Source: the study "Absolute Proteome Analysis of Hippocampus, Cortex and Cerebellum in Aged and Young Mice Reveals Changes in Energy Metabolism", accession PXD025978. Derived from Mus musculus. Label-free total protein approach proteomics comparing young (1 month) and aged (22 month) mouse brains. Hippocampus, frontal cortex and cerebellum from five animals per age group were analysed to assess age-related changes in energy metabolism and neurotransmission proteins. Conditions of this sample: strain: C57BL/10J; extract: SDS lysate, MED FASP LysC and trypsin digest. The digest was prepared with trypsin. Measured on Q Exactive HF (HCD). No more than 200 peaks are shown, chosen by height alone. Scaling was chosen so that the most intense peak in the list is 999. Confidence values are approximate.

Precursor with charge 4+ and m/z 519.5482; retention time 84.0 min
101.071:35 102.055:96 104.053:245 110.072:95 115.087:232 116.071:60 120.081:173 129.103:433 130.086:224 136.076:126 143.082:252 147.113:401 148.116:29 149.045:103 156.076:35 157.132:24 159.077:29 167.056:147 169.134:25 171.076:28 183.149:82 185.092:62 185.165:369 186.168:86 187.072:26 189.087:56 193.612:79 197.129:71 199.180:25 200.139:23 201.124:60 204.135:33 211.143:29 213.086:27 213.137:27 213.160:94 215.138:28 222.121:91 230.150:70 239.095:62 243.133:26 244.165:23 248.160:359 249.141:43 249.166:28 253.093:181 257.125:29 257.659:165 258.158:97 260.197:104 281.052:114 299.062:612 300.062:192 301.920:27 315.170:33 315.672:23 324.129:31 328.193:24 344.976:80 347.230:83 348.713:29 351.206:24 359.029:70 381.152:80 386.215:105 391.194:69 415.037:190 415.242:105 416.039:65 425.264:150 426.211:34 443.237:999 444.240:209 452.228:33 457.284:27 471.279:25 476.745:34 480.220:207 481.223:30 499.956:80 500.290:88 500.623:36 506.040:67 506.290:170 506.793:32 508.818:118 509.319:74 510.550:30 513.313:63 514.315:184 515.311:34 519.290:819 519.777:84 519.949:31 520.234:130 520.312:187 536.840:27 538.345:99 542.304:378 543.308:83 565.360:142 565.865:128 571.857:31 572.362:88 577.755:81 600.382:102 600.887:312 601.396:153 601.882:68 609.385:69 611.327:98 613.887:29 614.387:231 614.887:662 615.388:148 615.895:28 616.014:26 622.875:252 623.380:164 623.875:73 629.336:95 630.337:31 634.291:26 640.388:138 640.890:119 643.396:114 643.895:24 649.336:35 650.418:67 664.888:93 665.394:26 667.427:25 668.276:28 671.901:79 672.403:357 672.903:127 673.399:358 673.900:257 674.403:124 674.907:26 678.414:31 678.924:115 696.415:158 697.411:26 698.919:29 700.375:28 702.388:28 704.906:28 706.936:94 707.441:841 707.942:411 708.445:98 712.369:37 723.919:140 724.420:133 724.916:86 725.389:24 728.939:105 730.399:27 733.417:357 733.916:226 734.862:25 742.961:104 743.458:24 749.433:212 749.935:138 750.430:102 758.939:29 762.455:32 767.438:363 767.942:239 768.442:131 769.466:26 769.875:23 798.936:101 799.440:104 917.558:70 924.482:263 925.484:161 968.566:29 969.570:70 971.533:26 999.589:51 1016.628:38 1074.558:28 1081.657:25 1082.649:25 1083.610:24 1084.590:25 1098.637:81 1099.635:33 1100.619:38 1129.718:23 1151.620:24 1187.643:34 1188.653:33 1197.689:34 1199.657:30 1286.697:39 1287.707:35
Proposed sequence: RTQGVSTTDLVGRMLLVTK (confidence 0.99)
Mods: none | Chemical formula: C88H159N27O28S | Intensity explained: 33% | Cleavages seen: 12 of 18 | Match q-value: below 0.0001 | Precursor neutral mass: 2074.164 Da
Assigned peaks:
  147.113 y1 +K
  248.160 y2 +T
  347.230 y3 +V
  917.558 y8
  1016.628 y9 +V
  508.818 y9++
  1129.718 y10 +L
  565.360 y10++
  622.875 y11++ +D
  673.399 y12++ +T
  723.919 y13++ +T
  767.438 y14++ +S
  386.215 b3 +RTQ
  193.612 b3++
  443.237 b4 +G
  222.121 b4++
  542.304 b5 +V
  629.336 b6 +S
  315.170 b6++
  129.103 y1-H2O
  130.086 y1-NH3
  230.150 y2-H2O
  116.071 y2-NH3++
  664.888 y12-NH3++
  426.211 b4-NH3
  611.327 b6-H2O
  712.369 b7-H2O
  415.242 a4
  444.240 int. VGRM
  457.284 int. MLLV
  514.315 int. RMLL
  101.071 imm Q
  104.053 imm M
  148.116 y1 13C
  249.166 y2 13C
  315.672 b6++ 13C
  509.319 y9++ 13C
  543.308 b5 13C
  565.865 y10++ 13C
  623.380 y11++ 13C
  630.337 b6 13C
  665.394 y12-NH3++ 13C
  673.900 y12++ 13C
  674.403 y12++ 13C2
  674.907 y12++ 13C3
  724.420 y13++ 13C
  724.916 y13++ 13C2
  767.942 y14++ 13C
  768.442 y14++ 13C2